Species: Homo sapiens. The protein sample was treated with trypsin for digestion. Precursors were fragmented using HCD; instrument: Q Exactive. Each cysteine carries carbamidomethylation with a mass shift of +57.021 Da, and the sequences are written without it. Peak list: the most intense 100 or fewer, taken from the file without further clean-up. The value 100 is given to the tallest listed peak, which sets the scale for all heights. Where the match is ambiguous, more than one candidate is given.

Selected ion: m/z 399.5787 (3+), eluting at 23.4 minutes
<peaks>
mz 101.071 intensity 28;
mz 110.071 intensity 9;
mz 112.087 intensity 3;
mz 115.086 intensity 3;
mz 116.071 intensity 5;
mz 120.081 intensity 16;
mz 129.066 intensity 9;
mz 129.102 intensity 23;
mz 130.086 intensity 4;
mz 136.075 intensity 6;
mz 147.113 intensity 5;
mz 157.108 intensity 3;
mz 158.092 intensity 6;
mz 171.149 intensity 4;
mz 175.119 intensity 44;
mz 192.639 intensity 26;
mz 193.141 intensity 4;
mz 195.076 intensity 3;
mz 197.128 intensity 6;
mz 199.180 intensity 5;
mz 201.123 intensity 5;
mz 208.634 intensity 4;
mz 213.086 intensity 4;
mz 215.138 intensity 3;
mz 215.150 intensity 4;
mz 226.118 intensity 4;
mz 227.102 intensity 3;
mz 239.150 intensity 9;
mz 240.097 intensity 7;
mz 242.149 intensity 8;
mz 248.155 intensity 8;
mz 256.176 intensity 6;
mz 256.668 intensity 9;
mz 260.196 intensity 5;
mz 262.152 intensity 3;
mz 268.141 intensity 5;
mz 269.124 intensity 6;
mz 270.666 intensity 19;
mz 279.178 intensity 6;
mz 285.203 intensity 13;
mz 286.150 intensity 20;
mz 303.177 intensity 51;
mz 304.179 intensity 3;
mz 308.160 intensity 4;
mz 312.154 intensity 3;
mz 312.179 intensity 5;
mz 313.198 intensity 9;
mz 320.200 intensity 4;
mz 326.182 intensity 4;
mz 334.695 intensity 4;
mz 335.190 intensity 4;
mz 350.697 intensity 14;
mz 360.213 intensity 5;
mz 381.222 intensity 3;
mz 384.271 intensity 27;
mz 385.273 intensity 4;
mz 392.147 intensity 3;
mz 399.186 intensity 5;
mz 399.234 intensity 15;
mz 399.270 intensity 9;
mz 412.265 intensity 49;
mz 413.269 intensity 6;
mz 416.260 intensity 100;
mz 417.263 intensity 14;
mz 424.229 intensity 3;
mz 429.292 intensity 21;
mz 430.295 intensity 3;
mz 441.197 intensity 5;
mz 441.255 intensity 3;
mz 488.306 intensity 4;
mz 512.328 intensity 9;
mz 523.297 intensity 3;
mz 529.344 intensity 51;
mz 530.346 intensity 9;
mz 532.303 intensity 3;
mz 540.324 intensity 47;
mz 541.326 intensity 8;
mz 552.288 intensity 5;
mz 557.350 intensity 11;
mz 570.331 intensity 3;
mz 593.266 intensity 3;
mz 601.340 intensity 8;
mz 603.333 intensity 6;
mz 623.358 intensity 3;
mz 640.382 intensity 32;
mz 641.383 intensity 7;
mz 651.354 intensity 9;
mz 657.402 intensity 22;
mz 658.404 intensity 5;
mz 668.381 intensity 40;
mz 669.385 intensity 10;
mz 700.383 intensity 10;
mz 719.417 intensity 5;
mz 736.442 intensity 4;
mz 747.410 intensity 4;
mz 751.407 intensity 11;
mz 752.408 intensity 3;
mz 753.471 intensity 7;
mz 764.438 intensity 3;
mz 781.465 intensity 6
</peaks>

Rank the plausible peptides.
1. VRGVQQLIQR, 99%

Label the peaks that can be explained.
101.071 is Q immonium | 112.087 is R-NH3 immonium | 120.081 is b2-NH3++ | 157.108 is y1-H2O+ | 158.092 is y1-NH3+ | 175.119 is y1+ | 208.634 is y3++ | 239.150 is b2-NH3+ | 242.149 is internal QL | 256.176 is b2+ | 262.152 is b5-NH3++ | 270.666 is b5++ | 285.203 is a3+ | 286.150 is y2-NH3+ | 303.177 is y2+ | 304.179 is y2+ isotope | 313.198 is b3+ | 326.182 is b6-NH3++ | 334.695 is b6++ | 384.271 is a4+ | 385.273 is a4+ isotope | 412.265 is b4+ | 413.269 is b4+ isotope | 416.260 is y3+ | 417.263 is y3+ isotope | 441.255 is internal RGVQ | 512.328 is a5+ | 523.297 is b5-NH3+ | 529.344 is y4+ | 530.346 is y4+ isotope | 540.324 is b5+ | 541.326 is b5+ isotope | 640.382 is y5-NH3+ | 641.383 is y5-NH3+ isotope | 651.354 is b6-NH3+ | 657.402 is y5+ | 658.404 is y5+ isotope | 668.381 is b6+ | 669.385 is b6+ isotope | 753.471 is a7+ | 764.438 is b7-NH3+ | 781.465 is b7+

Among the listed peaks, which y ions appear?
y1, y2, y3, y4 and y5.

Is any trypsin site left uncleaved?
Uncut after R2; total 1.

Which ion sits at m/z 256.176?
m/z 256.176 is due to b2+, that is, the first 2 residues (VR), charge 1+.